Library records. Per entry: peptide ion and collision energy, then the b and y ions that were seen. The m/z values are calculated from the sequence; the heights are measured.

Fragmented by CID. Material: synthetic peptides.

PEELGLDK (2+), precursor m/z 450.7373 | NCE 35
147.113; 0.08 "y1"
227.103; 0.35 "b2"
262.140; 0.11 "y2"
337.690; 0.03 "y6++"
356.145; 0.23 "b3"
375.224; 0.03 "y3"
432.245; 0.38 "y4"
469.229; 0.13 "b4"
526.251; 0.03 "b5"
545.329; 0.26 "y5"
639.335; 0.07 "b6"
674.372; 1.00 "y6"
754.362; 0.22 "b7"
803.415; 0.43 "y7"

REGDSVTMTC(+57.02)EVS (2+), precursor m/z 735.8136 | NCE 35
458.199; 0.05 "b4"
494.192; 0.05 "y4"
545.231; 0.03 "b5"
569.237; 0.01 "b10++"
595.239; 0.11 "y5"
633.758; 0.45 "b11++"
644.300; 0.18 "b6"
683.292; 1.00 "b12++"
726.280; 0.07 "y6"
745.348; 0.07 "b7"
827.327; 0.13 "y7"
876.388; 0.24 "b8"
977.436; 0.14 "b9"
1013.428; 0.01 "y9"
1137.466; 0.05 "b10"
1266.509; 0.11 "b11"

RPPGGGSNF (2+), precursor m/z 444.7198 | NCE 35
166.086; 0.48 "y1"
254.161; 0.33 "b2"
280.129; 0.19 "y2"
305.159; 0.10 "b7++"
351.214; 0.05 "b3"
362.180; 0.95 "b8++"
367.161; 0.10 "y3"
408.235; 0.10 "b4"
424.183; 0.10 "y4"
465.257; 0.05 "b5"
522.278; 0.14 "b6"
609.310; 0.38 "b7"
635.278; 0.38 "y7"
723.353; 1.00 "b8"

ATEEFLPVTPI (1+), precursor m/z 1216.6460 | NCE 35
526.324; 0.45 "y5"
578.246; 0.02 "b5"
639.408; 0.05 "y6"
691.330; 0.21 "b6"
788.383; 0.02 "b7"
887.451; 0.19 "b8"
988.499; 1.00 "b9"
1085.551; 0.05 "b10"

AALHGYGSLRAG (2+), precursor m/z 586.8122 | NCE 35
256.166; 0.01 "b3"
303.178; 0.03 "y3"
393.224; 0.20 "b4"
416.262; 0.03 "y4"
450.246; 0.14 "b5"
459.233; 1.00 "y9++"
503.294; 0.05 "y5"
513.778; 0.24 "b10++"
515.775; 0.30 "y10++"
549.296; 0.07 "b11++"
551.294; 0.09 "y11++"
560.315; 0.22 "y6"
613.309; 0.10 "b6"
670.331; 0.03 "b7"
723.378; 0.21 "y7"
757.363; 0.01 "b8"
780.400; 0.83 "y8"
870.447; 0.02 "b9"
917.459; 0.12 "y9"
1030.543; 0.02 "y10"

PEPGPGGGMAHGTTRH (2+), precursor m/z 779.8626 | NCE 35
571.295; 0.03 "y5"
589.778; 0.06 "y12++"
666.815; 1.00 "y14++"
702.328; 0.04 "b15++"
708.354; 0.02 "y6"
988.431; 0.01 "b11"
1178.548; 0.02 "y12"
1332.623; 0.01 "y14"

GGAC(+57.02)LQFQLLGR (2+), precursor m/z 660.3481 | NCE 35
232.140; 0.56 "y2"
345.224; 0.39 "y3"
346.118; 0.16 "b4"
458.309; 0.52 "y4"
459.202; 0.36 "b5"
487.793; 0.03 "y8++"
567.808; 0.46 "y9++"
586.367; 0.47 "y5"
587.261; 0.41 "b6"
603.327; 0.13 "y10++"
631.837; 0.15 "y11++"
733.436; 0.83 "y6"
734.329; 0.53 "b7"
861.494; 0.78 "y7"
862.388; 0.55 "b8"
974.578; 0.37 "y8"
975.472; 0.47 "b9"
1088.556; 1.00 "b10"
1134.609; 0.04 "y9"
1145.577; 0.14 "b11"